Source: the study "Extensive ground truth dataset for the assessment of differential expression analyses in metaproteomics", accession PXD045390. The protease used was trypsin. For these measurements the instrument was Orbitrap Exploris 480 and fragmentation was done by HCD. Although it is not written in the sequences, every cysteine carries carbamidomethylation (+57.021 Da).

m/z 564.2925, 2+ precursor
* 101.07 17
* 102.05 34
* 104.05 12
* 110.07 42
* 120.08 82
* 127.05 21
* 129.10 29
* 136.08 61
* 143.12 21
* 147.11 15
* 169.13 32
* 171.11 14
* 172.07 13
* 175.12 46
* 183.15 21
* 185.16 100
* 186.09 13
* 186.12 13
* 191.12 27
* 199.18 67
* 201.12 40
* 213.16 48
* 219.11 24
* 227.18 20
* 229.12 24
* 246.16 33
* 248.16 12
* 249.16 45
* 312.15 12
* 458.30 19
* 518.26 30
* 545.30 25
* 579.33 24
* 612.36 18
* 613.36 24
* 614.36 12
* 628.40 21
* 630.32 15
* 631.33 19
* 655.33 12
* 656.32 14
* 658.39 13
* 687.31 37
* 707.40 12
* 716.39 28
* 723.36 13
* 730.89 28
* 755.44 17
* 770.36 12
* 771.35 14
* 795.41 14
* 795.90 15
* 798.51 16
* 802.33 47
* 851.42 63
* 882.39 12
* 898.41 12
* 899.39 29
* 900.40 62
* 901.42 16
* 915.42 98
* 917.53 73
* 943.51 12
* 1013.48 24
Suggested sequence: LVLDYYDAR
Estimated confidence: 99%
Other contenders: none close
Modified residues: none
Precursor mass error: +4.1 ppm
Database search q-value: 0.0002
Annotation: Imm-Y at 136.08 | y1 at 175.12 | a2 at 185.16 | b2 at 213.16 | y2 at 246.16 | y5 at 687.31 | y6 at 802.33 | y7 at 915.42